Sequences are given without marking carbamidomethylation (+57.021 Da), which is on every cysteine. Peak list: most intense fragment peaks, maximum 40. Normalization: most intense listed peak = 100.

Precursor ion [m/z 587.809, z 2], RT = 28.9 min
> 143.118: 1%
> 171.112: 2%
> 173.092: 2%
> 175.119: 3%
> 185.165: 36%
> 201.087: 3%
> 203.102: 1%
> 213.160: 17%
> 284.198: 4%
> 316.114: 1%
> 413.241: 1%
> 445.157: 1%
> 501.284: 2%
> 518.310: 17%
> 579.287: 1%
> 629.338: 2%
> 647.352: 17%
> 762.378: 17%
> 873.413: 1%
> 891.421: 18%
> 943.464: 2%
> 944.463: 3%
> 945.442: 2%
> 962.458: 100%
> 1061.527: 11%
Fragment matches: y(1) = 175.119, y(4) = 518.310, y(5) = 647.352, y(6) = 762.378, y(7) = 891.421, y(8) = 962.458, y(9) = 1061.527, b(2) = 213.160, b(3) = 284.198, b(4) = 413.241, y(4)-NH3 = 501.284, y(7)-H2O = 873.413, a(2) = 185.165, internal VA-CO = 143.118, internal VA = 171.112, internal AE-CO = 173.092, internal AE = 201.087, internal AED = 316.114, internal AEDQ[Deamidated] = 445.157
Peptide: IVAEDQ[Deamidated]PFVR
Estimated confidence: very strong
Chemical formula: C53H83N13O17
Monoisotopic mass: 1173.6030 Da
Explained intensity: 96%
Bonds covered: 7 of 9
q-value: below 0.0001
Residues whose order the peaks leave open: P7-V9

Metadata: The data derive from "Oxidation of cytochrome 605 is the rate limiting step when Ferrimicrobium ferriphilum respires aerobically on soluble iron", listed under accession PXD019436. This sample is of Ferrimicrobium acidiphilum DSM 19497 origin. Sample conditions: strain: DSM 19497; material: cells. Proteolysis: trypsin. Instrument: Orbitrap Fusion, HCD.